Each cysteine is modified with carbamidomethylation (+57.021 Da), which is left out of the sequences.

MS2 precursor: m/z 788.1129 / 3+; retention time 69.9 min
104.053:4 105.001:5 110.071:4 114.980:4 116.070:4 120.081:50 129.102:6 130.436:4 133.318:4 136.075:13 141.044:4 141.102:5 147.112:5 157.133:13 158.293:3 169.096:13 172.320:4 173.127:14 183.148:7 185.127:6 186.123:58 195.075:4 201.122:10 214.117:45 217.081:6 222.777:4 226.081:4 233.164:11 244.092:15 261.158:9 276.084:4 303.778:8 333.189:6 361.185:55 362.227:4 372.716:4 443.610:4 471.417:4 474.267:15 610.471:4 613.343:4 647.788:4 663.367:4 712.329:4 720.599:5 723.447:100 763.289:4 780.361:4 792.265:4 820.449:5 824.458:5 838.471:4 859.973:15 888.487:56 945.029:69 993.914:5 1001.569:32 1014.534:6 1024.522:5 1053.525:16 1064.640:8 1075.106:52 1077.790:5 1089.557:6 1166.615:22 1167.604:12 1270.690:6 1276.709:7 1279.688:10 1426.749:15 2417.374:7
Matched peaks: y7 at 723.447; y7 2+ at 362.227; y8 +D at 838.471; y10 +II at 1064.640; y12 +PD at 1276.709; y15 2+ +TNR at 824.458; y16 2+ +A at 859.973; y17 2+ +G at 888.487; y18 2+ +I at 945.029; y19 2+ +I at 1001.569; y20 2+ +F at 1075.106; b2 +NV at 214.117; b3 +F at 361.185; b4 +I at 474.267; b11-NH3 at 1166.615; a2 at 186.123; a3 at 333.189; internal PA-CO at 141.102; internal AI-CO at 157.133; internal PA at 169.096; internal AI at 185.127; internal FI-CO at 233.164; internal FI at 261.158; immonium F at 120.081
Peptide call: NVFIIGATNRPDIIDPAILRPG
Probability correct: 90%
Close rivals: nothing close
Modifications: none
Chemical formula: C107H176N30O30
Calculated mass: 2361.3169 Da
Bond coverage: 10 of 21
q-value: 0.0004
Source protein: vesicle-fusing ATPase (LOC116302752, A0A6P8IMB3)
Residues: 611-632
Neutral mass: 2361.317 Da
Peptide ends: one end was not made by the enzyme
Residues whose order the peaks leave open: N1-V2, T8-R10, P11-D12, P16-G22

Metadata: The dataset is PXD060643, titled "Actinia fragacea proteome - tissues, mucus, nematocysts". Source organism: Actinia fragacea. Experimental condition: extract: SDT buffer protein extract, trypsin digest. Proteins were proteolysed with trypsin. Instrument: Q Exactive HF, HCD.